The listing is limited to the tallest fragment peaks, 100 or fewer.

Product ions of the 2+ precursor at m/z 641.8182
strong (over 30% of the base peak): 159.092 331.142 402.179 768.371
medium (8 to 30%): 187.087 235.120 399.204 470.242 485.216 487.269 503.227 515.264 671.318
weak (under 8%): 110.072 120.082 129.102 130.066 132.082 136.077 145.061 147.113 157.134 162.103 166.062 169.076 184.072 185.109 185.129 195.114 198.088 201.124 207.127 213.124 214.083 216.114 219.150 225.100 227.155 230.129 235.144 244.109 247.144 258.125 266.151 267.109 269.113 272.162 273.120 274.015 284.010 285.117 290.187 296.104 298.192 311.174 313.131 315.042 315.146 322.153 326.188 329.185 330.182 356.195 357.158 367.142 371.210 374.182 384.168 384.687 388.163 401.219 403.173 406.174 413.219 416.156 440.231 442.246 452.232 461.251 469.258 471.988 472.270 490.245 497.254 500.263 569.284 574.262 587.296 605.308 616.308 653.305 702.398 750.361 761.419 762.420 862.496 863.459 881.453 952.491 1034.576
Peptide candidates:
  SGWALPPAPHSY (0.99)
Mods: none
Chemical formula: C61H83N15O16
Share of listed intensity explained: 72%
Bonds covered: 9 of 11
Organism: Homo sapiens
Order not shown by the fragments: S1-G2, S11-Y12
Peaks accounted for: y2 +SY = 269.11, y3 +H = 406.17, y4 +P = 503.23, y5 +A = 574.26, y6 +P = 671.32, y7 +P = 768.37, y7++ = 384.69, y8 +L = 881.45, y9 +A = 952.49, b2 +SG = 145.06, b3 +W = 331.14, b4 +A = 402.18, b5 +L = 515.26, y3-H2O = 388.16, y4-H2O = 485.22, y6-H2O = 653.31, y7-H2O = 750.36, b3-H2O = 313.13, b4-H2O = 384.17, b5-H2O = 497.25, a4 = 374.18, a5 = 487.27, AL-CO internal = 157.13, AL internal = 185.13, PP internal = 195.11, PH-CO internal = 207.13, GW-CO internal = 216.11, HS internal = 225.10, WA-CO internal = 230.13, PH internal = 235.12, GW internal = 244.11, WA internal = 258.13, PPA internal = 266.15, GWA internal = 315.15, PHS internal = 322.15, WAL internal = 371.21, PAPHS internal = 490.25, PPAPH internal = 500.26, PPAPHS internal = 587.30, imm(H) = 110.07, imm(Y) = 136.08, imm(W) = 159.09

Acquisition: This one is from Homo sapiens. Which fragmentation method? HCD.